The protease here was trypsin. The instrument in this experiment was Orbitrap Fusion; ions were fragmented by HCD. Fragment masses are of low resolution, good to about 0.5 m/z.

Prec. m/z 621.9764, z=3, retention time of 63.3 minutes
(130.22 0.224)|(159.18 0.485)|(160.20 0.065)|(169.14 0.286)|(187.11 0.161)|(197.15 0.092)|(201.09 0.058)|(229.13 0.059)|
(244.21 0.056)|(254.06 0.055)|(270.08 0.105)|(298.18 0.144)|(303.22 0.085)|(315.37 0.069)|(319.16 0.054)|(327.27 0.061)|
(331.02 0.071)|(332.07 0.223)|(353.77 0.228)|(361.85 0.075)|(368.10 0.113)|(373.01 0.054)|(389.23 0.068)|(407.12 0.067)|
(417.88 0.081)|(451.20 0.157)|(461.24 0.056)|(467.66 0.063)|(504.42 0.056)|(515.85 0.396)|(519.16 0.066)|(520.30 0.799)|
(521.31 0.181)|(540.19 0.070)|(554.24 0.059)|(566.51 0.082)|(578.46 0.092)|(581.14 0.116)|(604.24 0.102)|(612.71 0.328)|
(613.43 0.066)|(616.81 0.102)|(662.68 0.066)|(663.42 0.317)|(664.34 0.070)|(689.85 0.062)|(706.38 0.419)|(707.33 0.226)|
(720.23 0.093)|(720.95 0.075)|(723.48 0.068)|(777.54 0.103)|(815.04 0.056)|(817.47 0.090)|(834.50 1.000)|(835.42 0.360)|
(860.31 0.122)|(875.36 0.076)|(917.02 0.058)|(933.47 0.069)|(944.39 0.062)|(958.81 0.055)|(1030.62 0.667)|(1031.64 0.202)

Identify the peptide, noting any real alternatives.
HGPDIWQPVGNPDYLR (near certain)

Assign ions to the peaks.
immonium W 159.18; b6++ 353.77; b4 407.12; b7++ or y7++ 417.88; y3 451.20; y9++ or b9++ 515.85; b5 520.30; b5 isotope 521.31; y4 566.51; y5 663.42; y5 isotope 664.34; b6 706.38; y6 777.54; b7-NH3 or y7-NH3 817.47; y7 or b7 834.50; y8 933.47; y9 or b9 1030.62

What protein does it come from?
Aldo/keto reductase (KEC54_26815, A0AAX3WEL7), residues 94 to 109 (shared; other genes: 2).

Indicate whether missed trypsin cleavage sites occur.
No.

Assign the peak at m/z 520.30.
The peak at m/z 520.30 is b5: the first 5 residues (HGPDI), charge 1+.